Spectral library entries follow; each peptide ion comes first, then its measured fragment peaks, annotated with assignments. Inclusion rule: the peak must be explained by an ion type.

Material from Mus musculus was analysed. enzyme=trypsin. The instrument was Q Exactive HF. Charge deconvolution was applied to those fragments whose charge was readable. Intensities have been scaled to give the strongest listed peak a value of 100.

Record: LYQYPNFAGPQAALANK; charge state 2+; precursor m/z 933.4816
147.113;2 = y1
212.103;3 = int PN
226.118;1 = int PQ
244.128;1 = y2-NH3
249.160;13 = a2
261.154;5 = y2
264.134;5 = int YQ-CO
277.155;10 = b2
292.129;13 = int YQ
332.193;6 = y3
359.171;2 = int PNF
405.213;37 = b3
430.209;2 = int PNFA
445.277;6 = y4
455.192;1 = int YQY
487.229;1 = int PNFAG
568.275;5 = b4
587.351;3 = y6
812.462;7 = y8
869.484;18 = y9
940.520;16 = y10
1087.592;5 = y11
1201.629;3 = y12
1281.660;2 = y13-NH3
1298.685;100 = y13
1461.747;25 = y14
P(correct): 99%

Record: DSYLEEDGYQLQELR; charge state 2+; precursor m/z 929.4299
175.119;9 = y1
288.203;7 = y2
348.118;81 = b3-H2O
366.129;34 = b3
479.214;11 = b4
658.387;29 = y5
1006.534;46 = y8
1121.556;42 = y9
1250.603;60 = y10
1379.640;100 = y11
P(correct): 99%